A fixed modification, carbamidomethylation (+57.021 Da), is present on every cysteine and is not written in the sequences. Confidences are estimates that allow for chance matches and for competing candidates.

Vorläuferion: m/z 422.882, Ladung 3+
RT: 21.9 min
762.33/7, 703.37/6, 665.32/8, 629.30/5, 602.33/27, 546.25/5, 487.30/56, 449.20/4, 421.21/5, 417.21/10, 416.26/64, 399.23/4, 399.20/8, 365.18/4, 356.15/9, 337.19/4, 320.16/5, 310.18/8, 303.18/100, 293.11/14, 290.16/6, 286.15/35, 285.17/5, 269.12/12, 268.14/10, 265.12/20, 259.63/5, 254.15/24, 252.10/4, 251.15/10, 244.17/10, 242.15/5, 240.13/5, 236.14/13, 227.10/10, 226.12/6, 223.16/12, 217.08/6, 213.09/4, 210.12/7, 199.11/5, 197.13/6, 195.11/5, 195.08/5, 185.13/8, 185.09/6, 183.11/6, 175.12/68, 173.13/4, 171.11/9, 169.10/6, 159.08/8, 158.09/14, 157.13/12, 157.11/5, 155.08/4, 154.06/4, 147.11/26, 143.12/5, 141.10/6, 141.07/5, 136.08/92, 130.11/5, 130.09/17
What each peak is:
  175.12 y1
  303.18 y2
  416.26 y3
  487.30 y4
  602.33 y5
  703.37 y6
  665.32 b5
  157.11 y1-H2O
  158.09 y1-NH3
  285.17 y2-H2O
  286.15 y2-NH3
  399.23 y3-NH3
  254.15 b2-H2O
  546.25 b4-H2O
  762.33 b6-H2O
  244.17 a2
  157.13 int AI-CO
  185.13 int AI
  217.08 int TD
  242.15 int IQ
  265.12 int YE-CO
  293.11 int YE
  421.21 int KYE
  136.08 imm(Y)
Top candidate: [Acetyl]-TKYETDAIQR
Assignment confidence: confident
Calculated mass: 1265.6252 Da
Share of listed intensity explained: 67%
Bonds covered: 6 of 9
Observed mass: 1265.624 Da
Residues the ladder does not order: T1-E4

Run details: Sampled organism(s): Homo sapiens. Experimental condition: clinical group: histologically normal; time: fetal; material: heart; extract: SDS-PAGE gel protein fractionation; method: gel fractionation, LTQ Orbitrap Velos; fraction: 07. The digestion used trypsin. Spectra were acquired by HCD fragmentation.